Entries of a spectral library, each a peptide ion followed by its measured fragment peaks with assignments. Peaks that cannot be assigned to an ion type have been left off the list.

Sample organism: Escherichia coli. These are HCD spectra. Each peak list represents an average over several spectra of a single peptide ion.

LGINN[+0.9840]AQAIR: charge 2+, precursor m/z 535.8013
[
101.071 = 25 Imm-Q
112.087 = 15 Imm-R-NH3
143.118 = 44 a2
158.092 = 22 y1-NH3
171.113 = 37 b2
175.119 = 100 y1
359.240 = 16 y3
487.298 = 19 y4
496.241 = 19 b5-NH3
558.337 = 90 y5
673.363 = 51 y6
770.384 = 24 y7-NH3
787.406 = 73 y7
957.515 = 24 y9
]
Confidence: high

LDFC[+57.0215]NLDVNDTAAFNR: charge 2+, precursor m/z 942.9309
[
133.043 = 13 Imm-C(cam)
175.119 = 26 y1
200.139 = 5 int NL-CO
201.124 = 12 a2
228.134 = 8 int NL
229.118 = 25 b2
272.135 = 6 y2-NH3
275.081 = 20 int C[+57.0215]N
289.162 = 22 y2
308.106 = 19 int FC[+57.0215]
376.187 = 17 b3
388.164 = 10 int C[+57.0215]NL
422.149 = 12 int FC[+57.0215]N
423.134 = 10 int DFC[+57.0215]
436.231 = 28 y3
503.192 = 10 int C[+57.0215]NLD
507.269 = 29 y4
535.233 = 6 int FC[+57.0215]NL
536.220 = 9 b4
578.305 = 19 y5
633.234 = 15 b5-NH3
679.353 = 41 y6
746.317 = 7 b6-NH3
763.344 = 9 b6
794.379 = 22 y7
878.370 = 6 b7
891.398 = 8 y8-NH3
908.422 = 73 y8
1007.491 = 51 y9
1105.495 = 10 y10-NH3
1122.518 = 100 y10
1235.603 = 30 y11
1332.626 = 7 y12-NH3
1349.647 = 32 y12
1509.676 = 10 y13
]
Confidence: high